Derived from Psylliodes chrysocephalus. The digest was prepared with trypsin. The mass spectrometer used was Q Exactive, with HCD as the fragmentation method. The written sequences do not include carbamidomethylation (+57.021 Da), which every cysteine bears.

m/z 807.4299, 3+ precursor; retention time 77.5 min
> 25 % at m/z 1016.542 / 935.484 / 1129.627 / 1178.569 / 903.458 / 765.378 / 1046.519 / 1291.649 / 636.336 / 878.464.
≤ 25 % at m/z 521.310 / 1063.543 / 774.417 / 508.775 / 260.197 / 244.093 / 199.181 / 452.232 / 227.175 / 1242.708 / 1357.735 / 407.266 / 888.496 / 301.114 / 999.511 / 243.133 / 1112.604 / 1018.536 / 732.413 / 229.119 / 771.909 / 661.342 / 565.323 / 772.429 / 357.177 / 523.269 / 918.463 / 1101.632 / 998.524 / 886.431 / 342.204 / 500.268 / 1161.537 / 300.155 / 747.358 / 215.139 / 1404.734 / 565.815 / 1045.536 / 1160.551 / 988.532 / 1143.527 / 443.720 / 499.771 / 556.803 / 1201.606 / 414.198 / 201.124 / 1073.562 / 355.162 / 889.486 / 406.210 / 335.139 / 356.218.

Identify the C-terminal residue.
K, lysine.

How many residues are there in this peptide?
Length: 21 residues.

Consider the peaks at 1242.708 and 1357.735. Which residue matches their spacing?
Difference 115.027, in line with aspartate (D) (residue mass 115.027).

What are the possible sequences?
- KYNGPTLELLIDQGLEDNFLK	0.99

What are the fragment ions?
199.181 = int LL-CO, 201.124 = int ID-CO, 215.139 = int TL, 227.175 = int LL, 229.119 = int ID, 243.133 = int LE, 244.093 = int DQ, 260.197 = y2, 300.155 = int GLE, 301.114 = int DQG, 342.204 = int LID, 356.218 = int LEL, 357.177 = int IDQ, 406.210 = b3, 407.266 = y3, 414.198 = int IDQG, 443.720 = b8-NH3 2+, 452.232 = b8 2+, 499.771 = b9-H2O 2+, 508.775 = b9 2+, 521.310 = y4, 523.269 = y9-H2O 2+, 556.803 = b10-NH3 2+, 565.323 = b10 2+, 636.336 = y5, 765.378 = y6, 771.909 = b14 2+, 774.417 = b7, 878.464 = y7, 886.431 = b8-NH3, 903.458 = b8, 918.463 = y8-NH3, 935.484 = y8, 998.524 = b9-H2O, 999.511 = b9-NH3, 1016.542 = b9, 1045.536 = y9-H2O, 1046.519 = y9-NH3, 1063.543 = y9, 1101.632 = a10, 1112.604 = b10-NH3, 1129.627 = b10, 1160.551 = y10-H2O, 1161.537 = y10-NH3, 1178.569 = y10, 1242.708 = b11, 1291.649 = y11, 1357.735 = b12, 1404.734 = y12

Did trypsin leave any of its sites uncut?
1, after K1.

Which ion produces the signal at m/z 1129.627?
The ion b10 accounts for m/z 1129.627: the first 10 residues (KYNGPTLELL), charge 1+.

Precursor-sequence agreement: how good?
The calculated value is m/z 807.4284, and the resulting error is +1.8 ppm.